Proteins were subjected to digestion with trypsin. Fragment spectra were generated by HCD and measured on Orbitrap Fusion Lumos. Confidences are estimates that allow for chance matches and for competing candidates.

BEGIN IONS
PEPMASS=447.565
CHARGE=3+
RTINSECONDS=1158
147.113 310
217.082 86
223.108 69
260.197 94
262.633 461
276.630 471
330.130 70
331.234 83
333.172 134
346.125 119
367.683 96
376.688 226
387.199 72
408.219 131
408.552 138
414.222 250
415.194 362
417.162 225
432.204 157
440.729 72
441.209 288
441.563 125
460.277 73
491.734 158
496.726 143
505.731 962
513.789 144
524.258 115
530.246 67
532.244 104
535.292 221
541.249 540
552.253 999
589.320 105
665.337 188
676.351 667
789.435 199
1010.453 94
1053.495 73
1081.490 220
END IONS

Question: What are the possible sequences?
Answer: REEHLSEEAIK (0.99)

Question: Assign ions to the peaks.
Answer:
b4	552.253
b8^2	505.731
y6	676.351
b9^2	541.249
b4^2	276.630
b3	415.194
y1	147.113
b7^2	441.209
b6^2	376.688
int. SEEA	417.162
b9	1081.490
y7	789.435
b5	665.337
b7-H2O^2	432.204
b8-H2O^2	496.726
b5^2	333.172
precursor-H2O^3	441.563
int. SEE	346.125
a4	524.258
y5	589.320
b9-H2O^2	532.244
b6-H2O^2	367.683
b8	1010.453
y2	260.197
int. SE	217.082
y3	331.234
a9	1053.495
y4	460.277
a3	387.199
int. EEA	330.130